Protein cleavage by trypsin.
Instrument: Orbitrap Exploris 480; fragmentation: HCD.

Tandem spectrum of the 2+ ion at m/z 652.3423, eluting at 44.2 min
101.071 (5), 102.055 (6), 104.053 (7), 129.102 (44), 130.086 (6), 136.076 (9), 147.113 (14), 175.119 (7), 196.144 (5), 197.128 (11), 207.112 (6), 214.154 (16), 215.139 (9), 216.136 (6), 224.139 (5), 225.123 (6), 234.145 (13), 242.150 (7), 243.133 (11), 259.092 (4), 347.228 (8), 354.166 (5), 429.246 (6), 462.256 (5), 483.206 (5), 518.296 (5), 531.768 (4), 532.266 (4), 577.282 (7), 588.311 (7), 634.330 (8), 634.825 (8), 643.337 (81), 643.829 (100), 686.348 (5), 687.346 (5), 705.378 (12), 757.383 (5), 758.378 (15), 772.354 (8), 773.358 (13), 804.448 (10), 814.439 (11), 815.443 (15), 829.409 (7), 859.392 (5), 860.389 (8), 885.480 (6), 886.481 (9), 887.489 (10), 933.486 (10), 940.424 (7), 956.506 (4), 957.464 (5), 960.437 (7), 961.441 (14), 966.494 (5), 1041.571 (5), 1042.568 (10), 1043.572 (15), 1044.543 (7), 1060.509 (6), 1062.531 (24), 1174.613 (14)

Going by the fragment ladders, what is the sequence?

The precursor at m/z 652.3423 with charge 2+ has a neutral mass of 1302.670 Da.

For the y series, read from the C-terminus and start from water plus a proton (19.018):
y1 147.113: +128.095 = K
y2 234.145: +87.032 = S
y3 347.228: +113.083 = L/I
y4 462.256: +115.028 = D
y5 577.282: +115.026 = D
y6 705.378: +128.096 = K
y7 804.448: +99.070 = V
y8 933.486: +129.038 = E
y9 1062.531: +129.045 = E
From the end of the y ladder to the whole peptide (MH+): 241.15 = a gap that may be L/I + Q (this step gives no order)

Putting the steps together: (241.15 Da)EEVKDDLSK. This is not a full sequence. L is written for L/I.

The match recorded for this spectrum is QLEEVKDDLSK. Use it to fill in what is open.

241.15: QL, 241.143 by calculation
The whole peptide comes to 1302.667 Da, against 1302.670 measured.

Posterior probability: 0.99
What each peak is: 147.113 -> y1, 234.145 -> y2, 347.228 -> y3, 462.256 -> y4, 577.282 -> y5, 705.378 -> y6, 804.448 -> y7, 933.486 -> y8, 1062.531 -> y9, 531.768 -> y9^2, 588.311 -> y10^2, 242.150 -> b2, 129.102 -> y1-18, 130.086 -> y1-17, 216.136 -> y2-18, 224.139 -> b2-18, 225.123 -> b2-17, 354.166 -> b3-17, 483.206 -> b4-17, 940.424 -> b8-17, 101.071 -> a1, 214.154 -> a2, 643.337 -> prec-18^2, 643.829 -> prec-17^2, 215.139 -> LE-28 internal, 243.133 -> LE internal, 259.092 -> EE internal, 102.055 -> immonium E, 532.266 -> y9^2 iso1